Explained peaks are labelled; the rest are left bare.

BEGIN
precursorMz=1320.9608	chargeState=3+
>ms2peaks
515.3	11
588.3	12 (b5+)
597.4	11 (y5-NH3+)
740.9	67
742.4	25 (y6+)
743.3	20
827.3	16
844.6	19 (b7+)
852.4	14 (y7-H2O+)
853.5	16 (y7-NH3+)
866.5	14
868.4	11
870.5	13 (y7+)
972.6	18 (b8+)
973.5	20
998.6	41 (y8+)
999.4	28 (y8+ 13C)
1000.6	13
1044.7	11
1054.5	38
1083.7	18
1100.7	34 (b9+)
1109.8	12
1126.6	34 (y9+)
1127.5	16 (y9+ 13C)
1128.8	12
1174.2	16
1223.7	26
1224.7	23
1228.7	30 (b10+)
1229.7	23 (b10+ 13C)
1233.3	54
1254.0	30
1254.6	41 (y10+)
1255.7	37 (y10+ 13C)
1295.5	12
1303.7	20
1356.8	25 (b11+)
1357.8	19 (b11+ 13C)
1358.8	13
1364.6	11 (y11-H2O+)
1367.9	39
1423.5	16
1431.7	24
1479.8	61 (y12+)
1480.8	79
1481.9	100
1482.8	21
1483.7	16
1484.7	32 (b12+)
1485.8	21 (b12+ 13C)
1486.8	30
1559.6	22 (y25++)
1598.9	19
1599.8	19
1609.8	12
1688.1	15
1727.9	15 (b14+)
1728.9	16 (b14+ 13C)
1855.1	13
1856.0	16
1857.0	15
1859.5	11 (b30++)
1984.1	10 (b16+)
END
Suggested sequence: FQALQQQQQQQQN(deam)QQQQNQQPQQQQQQQQNPK, 0.25; alternatively FQALQQQQQQ(deam)QQNQQQQNQQPQQQQQQQQNPK, 0.15; alternatively FQALQQQQQQQ(deam)QNQQQQNQQPQQQQQQQQNPK, 0.15; alternatively FQALQQQQQQQQ(deam)NQQQQNQQPQQQQQQQQNPK, 0.10
Measured neutral mass: 3959.861 Da

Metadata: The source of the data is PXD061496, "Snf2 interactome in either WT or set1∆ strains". Sample source (organism): Saccharomyces cerevisiae. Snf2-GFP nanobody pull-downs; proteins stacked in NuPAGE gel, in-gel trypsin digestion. Sample conditions: material: Snf2-GFP affinity purification; extract: GFP nanobody pull-down, in-gel trypsin digest. The proteins had been digested by trypsin. Tandem mass spectra were obtained on Orbitrap Fusion. Low-resolution MS/MS; allow 0.5 m/z on fragment masses.